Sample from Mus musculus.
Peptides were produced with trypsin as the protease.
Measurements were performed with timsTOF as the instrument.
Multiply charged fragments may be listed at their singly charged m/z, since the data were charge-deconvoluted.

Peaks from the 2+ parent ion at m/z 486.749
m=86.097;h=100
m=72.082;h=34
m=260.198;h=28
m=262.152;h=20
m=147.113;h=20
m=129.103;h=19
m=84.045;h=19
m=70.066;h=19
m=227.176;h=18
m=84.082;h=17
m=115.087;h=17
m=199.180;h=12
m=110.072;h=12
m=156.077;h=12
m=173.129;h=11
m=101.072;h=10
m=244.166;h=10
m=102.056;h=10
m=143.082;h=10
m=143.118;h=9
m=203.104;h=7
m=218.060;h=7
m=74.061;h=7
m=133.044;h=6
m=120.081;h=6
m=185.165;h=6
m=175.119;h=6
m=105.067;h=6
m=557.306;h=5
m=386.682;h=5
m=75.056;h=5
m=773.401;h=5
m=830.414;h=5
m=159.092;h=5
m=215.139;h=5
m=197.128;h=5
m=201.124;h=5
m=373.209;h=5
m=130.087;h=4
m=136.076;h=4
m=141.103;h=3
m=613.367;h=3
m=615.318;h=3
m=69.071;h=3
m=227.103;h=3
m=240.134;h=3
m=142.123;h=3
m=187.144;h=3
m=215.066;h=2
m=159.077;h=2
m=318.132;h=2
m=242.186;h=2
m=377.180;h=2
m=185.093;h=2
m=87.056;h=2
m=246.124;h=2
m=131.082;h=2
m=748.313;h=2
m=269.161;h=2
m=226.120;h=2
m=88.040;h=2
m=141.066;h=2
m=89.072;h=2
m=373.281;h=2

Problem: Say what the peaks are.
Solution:
  147.113 y1 +K
  244.166 y2 +P
  557.306 y5 +NQA
  830.414 y7 +SW
  143.082 b2 +AA
  129.103 y1-H2O
  130.087 y1-NH3
  115.087 a2
  70.066 imm P
  84.045 imm Q-NH3
  84.082 imm K-NH3
  87.056 imm N
  101.072 imm Q
  159.092 imm W

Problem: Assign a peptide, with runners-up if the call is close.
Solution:
1. AASWNQAPK	almost certain

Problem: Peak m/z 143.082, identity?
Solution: At m/z 143.082 the ion is b2, which denotes the first 2 residues (AA), charge 1+.

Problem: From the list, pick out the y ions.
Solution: y1, y2, y5 and y7.

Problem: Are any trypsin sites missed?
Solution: Missed cleavages: none.

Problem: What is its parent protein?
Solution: Synaptotagmin-13 (Syt13, Q9EQT6), residues 153 to 161.